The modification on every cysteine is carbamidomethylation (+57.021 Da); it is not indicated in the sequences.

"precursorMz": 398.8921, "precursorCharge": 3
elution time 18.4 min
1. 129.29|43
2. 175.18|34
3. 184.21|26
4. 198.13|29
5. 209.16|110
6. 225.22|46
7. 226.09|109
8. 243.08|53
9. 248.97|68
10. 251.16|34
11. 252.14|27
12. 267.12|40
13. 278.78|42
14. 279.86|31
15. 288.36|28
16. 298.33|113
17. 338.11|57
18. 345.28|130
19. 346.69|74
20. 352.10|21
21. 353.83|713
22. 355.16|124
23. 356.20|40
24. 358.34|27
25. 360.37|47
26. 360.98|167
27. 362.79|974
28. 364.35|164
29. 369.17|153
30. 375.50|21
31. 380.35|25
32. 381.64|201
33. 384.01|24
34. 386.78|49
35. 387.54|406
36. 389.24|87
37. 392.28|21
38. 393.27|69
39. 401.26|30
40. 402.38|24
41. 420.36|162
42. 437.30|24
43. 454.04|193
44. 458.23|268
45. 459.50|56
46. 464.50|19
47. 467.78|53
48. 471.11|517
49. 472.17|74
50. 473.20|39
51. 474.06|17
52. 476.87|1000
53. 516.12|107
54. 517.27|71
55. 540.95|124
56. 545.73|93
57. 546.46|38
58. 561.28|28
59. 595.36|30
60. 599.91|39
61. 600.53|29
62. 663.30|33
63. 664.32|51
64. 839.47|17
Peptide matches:
1) NKLDEHGLLR (prob. 99%)
Modifications: none | Calculated monoisotopic mass: 1193.6517 Da | Mass error: +2.3 ppm | Bonds covered: 8 of 9 | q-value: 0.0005 | Measured neutral mass: 1193.654 Da | Residues the ladder does not order: none
Matched peaks: y1 = 175.18, y3 = 401.26, y4 = 458.23, y5 = 595.36, y5^2 = 298.33, y6^2 = 362.79, y7 = 839.47, y7^2 = 420.36, y8^2 = 476.87, y9^2 = 540.95, b2 = 243.08, b4 = 471.11, b6^2 = 369.17, y6-H2O^2 = 353.83, b2-H2O = 225.22, b2-NH3 = 226.09, y9^3 or b6-NH3^2 = 360.98, b8^2 or b4-NH3 = 454.04, b4 isotope = 472.17

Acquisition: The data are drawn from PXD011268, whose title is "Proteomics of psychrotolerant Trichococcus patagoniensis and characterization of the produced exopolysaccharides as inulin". In terms of species, the sample is from Trichococcus patagoniensis. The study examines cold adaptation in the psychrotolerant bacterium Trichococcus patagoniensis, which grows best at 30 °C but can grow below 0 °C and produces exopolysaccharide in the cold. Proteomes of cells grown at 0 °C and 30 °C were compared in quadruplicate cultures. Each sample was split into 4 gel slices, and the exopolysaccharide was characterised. Sample conditions: strain: DSM 18806T; material: cells; treatment: growth at 30 °C; extract: French press lysate, in-gel tryptic digest; fraction: gel slice b. Proteins were cut into peptides with trypsin. Spectra from LTQ Orbitrap, fragmentation method CID. The fragment scans are low resolution (about ±0.5 m/z).